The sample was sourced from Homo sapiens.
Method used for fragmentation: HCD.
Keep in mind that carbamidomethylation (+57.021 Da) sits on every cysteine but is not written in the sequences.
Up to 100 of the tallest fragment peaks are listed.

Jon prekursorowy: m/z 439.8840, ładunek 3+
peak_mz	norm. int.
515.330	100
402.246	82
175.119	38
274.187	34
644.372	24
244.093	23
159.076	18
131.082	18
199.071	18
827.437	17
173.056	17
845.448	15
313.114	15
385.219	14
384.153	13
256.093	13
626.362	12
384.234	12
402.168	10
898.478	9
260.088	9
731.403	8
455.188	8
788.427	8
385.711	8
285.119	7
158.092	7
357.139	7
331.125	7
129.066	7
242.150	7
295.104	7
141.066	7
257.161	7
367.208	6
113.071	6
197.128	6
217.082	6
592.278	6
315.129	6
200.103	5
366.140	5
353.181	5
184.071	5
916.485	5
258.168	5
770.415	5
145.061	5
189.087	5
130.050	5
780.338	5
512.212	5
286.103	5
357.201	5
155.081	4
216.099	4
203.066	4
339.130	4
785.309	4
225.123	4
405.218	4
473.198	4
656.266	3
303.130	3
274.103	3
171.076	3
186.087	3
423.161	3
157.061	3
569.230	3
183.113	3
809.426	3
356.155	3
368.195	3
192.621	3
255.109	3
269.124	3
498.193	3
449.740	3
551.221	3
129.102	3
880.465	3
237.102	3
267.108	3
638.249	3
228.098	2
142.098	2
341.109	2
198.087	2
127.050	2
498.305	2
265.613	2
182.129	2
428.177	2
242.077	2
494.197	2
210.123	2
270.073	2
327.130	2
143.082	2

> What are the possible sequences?
ASDGAAGGSEIQVR
Confidence: high

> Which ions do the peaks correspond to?
175.119 -> y1, 274.187 -> y2, 402.246 -> y3, 515.330 -> y4, 258.168 -> y4²⁺, 644.372 -> y5, 731.403 -> y6, 788.427 -> y7, 845.448 -> y8, 916.485 -> y9, 159.076 -> b2, 274.103 -> b3, 331.125 -> b4, 473.198 -> b6, 158.092 -> y1-NH3, 257.161 -> y2-NH3, 384.234 -> y3-H2O, 385.219 -> y3-NH3, 498.305 -> y4-NH3, 626.362 -> y5-H2O, 357.201 -> y6-H2O²⁺, 770.415 -> y7-H2O, 385.711 -> y7-H2O²⁺, 827.437 -> y8-H2O, 898.478 -> y9-H2O, 449.740 -> y9-H2O²⁺, 141.066 -> b2-H2O, 256.093 -> b3-H2O, 313.114 -> b4-H2O, 384.153 -> b5-H2O, 455.188 -> b6-H2O, 512.212 -> b7-H2O, 569.230 -> b8-H2O, 656.266 -> b9-H2O, 785.309 -> b10-H2O, 131.082 -> a2, 303.130 -> a4, 127.050 -> int GS-H2O, 129.066 -> int GA, 143.082 -> int AA, 145.061 -> int GS, 173.056 -> int DG, 186.087 -> int AGG, 189.087 -> int SE-CO, 199.071 -> int SE-H2O, 200.103 -> int GAA, 203.066 -> int SD, 217.082 -> int SE, 242.077 -> int SDG-H2O, 242.150 -> int IQ, 244.093 -> int DGA, 260.088 -> int SDG, 315.129 -> int DGAA

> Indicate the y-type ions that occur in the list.
y1, y2, y3, y4, y5, y6, y7, y8 and y9.

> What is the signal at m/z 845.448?
The peak at m/z 845.448 is assigned to y8, which represents the last 8 residues (GGSEIQVR), charge 1+.